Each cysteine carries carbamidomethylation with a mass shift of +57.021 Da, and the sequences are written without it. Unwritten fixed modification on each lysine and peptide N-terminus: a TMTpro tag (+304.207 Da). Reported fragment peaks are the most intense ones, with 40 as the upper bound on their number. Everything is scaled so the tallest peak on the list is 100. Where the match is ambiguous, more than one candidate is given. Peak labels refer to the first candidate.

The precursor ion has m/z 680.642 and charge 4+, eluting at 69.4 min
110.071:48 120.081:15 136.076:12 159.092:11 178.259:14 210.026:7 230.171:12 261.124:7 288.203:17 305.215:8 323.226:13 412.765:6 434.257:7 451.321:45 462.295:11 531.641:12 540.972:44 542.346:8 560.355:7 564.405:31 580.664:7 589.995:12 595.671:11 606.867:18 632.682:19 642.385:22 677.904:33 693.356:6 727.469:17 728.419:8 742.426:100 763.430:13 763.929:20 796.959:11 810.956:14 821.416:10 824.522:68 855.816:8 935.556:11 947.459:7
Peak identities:
m/z 110.071: immonium H
m/z 120.081: immonium F
m/z 136.076: immonium Y
m/z 261.124: internal PY
m/z 305.215: whole tag
m/z 412.765: y4++
m/z 451.321: y1
m/z 540.972: b9+++
m/z 542.346: b4++
m/z 564.405: y2
m/z 589.995: b10+++
m/z 606.867: b5++
m/z 632.682: b11+++
m/z 642.385: b6++
m/z 677.904: b7++
m/z 727.469: y3
m/z 742.426: b8++
m/z 810.956: b9++
m/z 824.522: y4
m/z 935.556: y5-NH3
Best hit: KAFQEAAEHFQPYIK (0.99)
PTMs: only the fixed ones; Molecular formula: C109[13C]21H198N24[15N]6O32; Theoretical neutral mass: 2718.5315 Da; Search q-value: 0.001; Precursor neutral mass: 2718.539 Da; Specificity: one end was not made by the enzyme; Order not fixed by the main ion series: K1-Q4

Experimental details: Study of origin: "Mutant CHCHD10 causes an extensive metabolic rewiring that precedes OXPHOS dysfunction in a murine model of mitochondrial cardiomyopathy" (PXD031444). Sample source (organism): Mus musculus. Protein cleavage by trypsin. The measurements used Orbitrap Fusion Lumos as the mass spectrometer and HCD for fragmentation.